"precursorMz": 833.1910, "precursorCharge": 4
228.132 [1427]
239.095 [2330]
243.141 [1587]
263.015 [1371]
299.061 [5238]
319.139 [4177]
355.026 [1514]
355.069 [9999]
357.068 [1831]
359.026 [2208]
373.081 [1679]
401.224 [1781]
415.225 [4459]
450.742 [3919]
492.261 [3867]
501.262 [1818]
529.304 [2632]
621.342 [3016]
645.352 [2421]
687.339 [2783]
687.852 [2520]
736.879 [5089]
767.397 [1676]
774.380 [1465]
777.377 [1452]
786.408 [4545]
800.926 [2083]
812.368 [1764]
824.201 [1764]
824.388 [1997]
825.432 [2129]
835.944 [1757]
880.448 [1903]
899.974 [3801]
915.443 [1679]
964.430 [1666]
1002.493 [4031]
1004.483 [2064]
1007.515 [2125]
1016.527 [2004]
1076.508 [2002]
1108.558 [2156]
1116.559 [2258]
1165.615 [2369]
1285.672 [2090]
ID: IRHVDAHATLSDGVVVQVM[Oxidation]GLLSNSGQPERK
Confidence: strong
Mass error: +1.2 ppm | Share of listed intensity explained: 41% | Backbone bonds with an ion: 14 of 30 | Protein: Ras GTPase-activating protein-binding protein 2 (G3bp2, P97379) | Protein positions: 77-107 | Taxon: Mus musculus
Fragment ions:
| m/z | ion |
|---|---|
| 228.132 | internal VQ |
| 415.225 | b7^2 |
| 450.742 | b8^2 |
| 492.261 | b9-18^2 |
| 501.262 | b9^2 |
| 529.304 | y4 |
| 621.342 | b5 |
| 687.339 | b13^2 |
| 736.879 | b14^2 |
| 786.408 | b15^2 |
| 835.944 | b16^2 |
| 899.974 | b17^2 |
| 915.443 | y8 |
| 1002.493 | y9 |
| 1108.558 | y21^2 |
| 1285.672 | y12 |

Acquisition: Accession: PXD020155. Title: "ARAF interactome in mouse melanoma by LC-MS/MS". The sample was taken from Mus musculus. Experimental condition: strain: NRAS-mutated mouse melanoma cells; material: cultured melanoma cells; medium: HAM F-12 with 10% fetal bovine serum; extract: anti-ARAF immunoprecipitation, on-bead tryptic digest. The sample was digested using trypsin. Acquisition: HCD on Q Exactive HF-X.